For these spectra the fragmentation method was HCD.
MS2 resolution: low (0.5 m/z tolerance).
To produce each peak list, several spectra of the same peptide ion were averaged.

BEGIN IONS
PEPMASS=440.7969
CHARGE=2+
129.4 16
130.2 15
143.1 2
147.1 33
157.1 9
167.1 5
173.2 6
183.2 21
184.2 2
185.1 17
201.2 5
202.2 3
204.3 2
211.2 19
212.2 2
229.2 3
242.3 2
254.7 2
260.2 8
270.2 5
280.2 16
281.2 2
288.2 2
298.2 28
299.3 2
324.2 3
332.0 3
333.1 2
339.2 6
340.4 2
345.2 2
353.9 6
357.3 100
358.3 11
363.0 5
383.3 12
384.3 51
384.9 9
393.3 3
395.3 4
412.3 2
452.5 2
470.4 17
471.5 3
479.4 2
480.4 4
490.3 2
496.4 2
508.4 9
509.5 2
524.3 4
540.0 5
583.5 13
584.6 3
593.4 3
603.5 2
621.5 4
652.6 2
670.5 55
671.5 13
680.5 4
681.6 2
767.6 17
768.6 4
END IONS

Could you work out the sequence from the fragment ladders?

The precursor has m/z 440.7969 and charge 2+, which gives a neutral mass of 879.579 Da.

y ladder from the C-terminus, baseline water + proton = 19.018:
y1 147.1: +128.1 = K/Q
y2 260.2: +113.1 = L/I
y3 357.3: +97.1 = P
y4 470.4: +113.1 = L/I
y5 583.5: +113.1 = L/I
y6 670.5: +87.0 = S
y7 767.6: +97.1 = P
From the last y ion to the whole peptide (MH+): 113.0 = L/I

b series, reading in from the N-terminus, initial value a proton (1.007):
b2 211.2: +210.2 = a gap that could be L/I + P
b3 298.2: +87.0 = S
b5 524.3: +226.1 = a gap that could be E + P, or L/I + L/I
b6 621.5: +97.2 = P
Subtracting water and the last b ion from MH+: 241.1 = a gap that could be K/Q + L/I

The spectrum matches LPSIIPLK, whose calculated mass is 879.579 Da. Note that the steps do not separate L from I or K from Q.

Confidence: 99%
Matched peaks: [(147.1, "y1"), (260.2, "y2"), (357.3, "y3"), (470.4, "y4"), (583.5, "y5"), (670.5, "y6"), (767.6, "y7"), (384.3, "y7²⁺"), (211.2, "b2"), (298.2, "b3"), (524.3, "b5"), (621.5, "b6"), (242.3, "y2-H2O"), (339.2, "y3-H2O"), (280.2, "b3-H2O"), (393.3, "b4-H2O"), (183.2, "a2"), (270.2, "a3"), (383.3, "a4"), (496.4, "a5"), (593.4, "a6"), (358.3, "y3 M+1"), (471.5, "y4 M+1"), (584.6, "y5 M+1"), (671.5, "y6 M+1"), (768.6, "y7 M+1")]